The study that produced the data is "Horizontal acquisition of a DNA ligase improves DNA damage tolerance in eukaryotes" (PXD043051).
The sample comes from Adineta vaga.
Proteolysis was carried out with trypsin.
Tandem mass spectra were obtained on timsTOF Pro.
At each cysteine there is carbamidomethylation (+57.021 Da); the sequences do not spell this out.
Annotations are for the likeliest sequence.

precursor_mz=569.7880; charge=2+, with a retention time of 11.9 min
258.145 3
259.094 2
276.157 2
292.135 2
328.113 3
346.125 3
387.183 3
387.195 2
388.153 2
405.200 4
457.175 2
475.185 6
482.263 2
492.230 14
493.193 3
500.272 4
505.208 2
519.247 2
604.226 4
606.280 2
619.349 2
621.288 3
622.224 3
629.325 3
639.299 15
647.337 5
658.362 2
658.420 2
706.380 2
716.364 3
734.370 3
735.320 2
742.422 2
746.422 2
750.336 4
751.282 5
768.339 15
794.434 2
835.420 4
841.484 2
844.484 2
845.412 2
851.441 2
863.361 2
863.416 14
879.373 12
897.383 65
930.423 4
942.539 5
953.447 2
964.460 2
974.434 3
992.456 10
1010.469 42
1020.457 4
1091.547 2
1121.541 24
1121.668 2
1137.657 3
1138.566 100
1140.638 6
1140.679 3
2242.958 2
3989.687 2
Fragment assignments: 276.157 (y2), 405.200 (y3), 492.230 (y4), 639.299 (y5), 768.339 (y6), 897.383 (y7), 1010.469 (y8), 500.272 (b4), 647.337 (b5), 734.370 (b6), 863.416 (b7), 992.456 (b8), 258.145 (y2-H2O), 387.183 (y3-H2O), 621.288 (y5-H2O), 750.336 (y6-H2O), 879.373 (y7-H2O), 482.263 (b4-H2O), 629.325 (b5-H2O), 716.364 (b6-H2O), 845.412 (b7-H2O), 619.349 (a5), 706.380 (a6), 835.420 (a7), 964.460 (a8), 1138.566 (precursor), 259.094 (internal-EE), 328.113 (internal-SEE-H2O), 346.125 (internal-SEE), 493.193 (internal-EEFS), 519.247 (internal-IEEF)
Best candidate: KIEEFSEEK (99%)
Theoretical neutral mass: 1137.5554 Da; Precursor error: +5.3 ppm; Backbone bonds with an ion: 8 of 8; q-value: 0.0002; Stretches of unproven order: none